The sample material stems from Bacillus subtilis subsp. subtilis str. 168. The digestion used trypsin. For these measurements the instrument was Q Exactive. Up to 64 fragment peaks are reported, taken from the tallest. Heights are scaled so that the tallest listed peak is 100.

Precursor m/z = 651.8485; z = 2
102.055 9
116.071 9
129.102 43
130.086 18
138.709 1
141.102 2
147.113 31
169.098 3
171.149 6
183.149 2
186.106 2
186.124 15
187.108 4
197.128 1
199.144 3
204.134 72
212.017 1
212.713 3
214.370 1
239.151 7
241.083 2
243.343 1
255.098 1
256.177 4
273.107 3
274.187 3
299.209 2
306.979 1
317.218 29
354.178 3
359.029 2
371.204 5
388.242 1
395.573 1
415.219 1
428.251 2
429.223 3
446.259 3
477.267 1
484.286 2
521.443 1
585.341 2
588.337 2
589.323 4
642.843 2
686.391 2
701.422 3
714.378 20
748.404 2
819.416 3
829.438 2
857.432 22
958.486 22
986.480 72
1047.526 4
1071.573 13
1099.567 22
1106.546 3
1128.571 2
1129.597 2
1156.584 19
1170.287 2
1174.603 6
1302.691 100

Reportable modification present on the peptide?
Yes, it bears methylation on E7.

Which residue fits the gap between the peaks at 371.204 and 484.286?
They sit 113.082 apart, and that matches leucine or isoleucine (L/I) (residue mass 113.084).

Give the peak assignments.
147.113 is y1; 204.134 is y2; 317.218 is y3; 446.259 is y4; 589.323 is y5; 819.416 is y7; 1047.526 is y9; 256.177 is b2; 371.204 is b3; 484.286 is b4; 585.341 is b5; 714.378 is b6; 857.432 is b7; 429.223 is b7 2+; 986.480 is b8; 1099.567 is b9; 1156.584 is b10; 129.102 is y1-H2O; 130.086 is y1-NH3; 186.124 is y2-H2O; 187.108 is y2-NH3; 299.209 is y3-H2O; 428.251 is y4-H2O; 239.151 is b2-NH3; 354.178 is b3-NH3; 829.438 is a7; 958.486 is a8; 1071.573 is a9; 642.843 is precursor-H2O 2+; 1302.691 is precursor; 255.098 is internal-EE[Methyl]-H2O; 273.107 is internal-EE[Methyl]; 102.055 is imm E

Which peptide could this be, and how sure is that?
VRDLTEE[Methyl]ELGK, 90%

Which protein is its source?
Small ribosomal subunit protein uS13 (rpsM, P20282), residues 45 to 55.

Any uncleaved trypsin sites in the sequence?
Yes, 1: after R2.

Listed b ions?
b2, b3, b4, b5, b6, b7, b8, b9 and b10.

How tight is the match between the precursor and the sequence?
The m/z calculates to 651.8486, so the error is -0.2 ppm.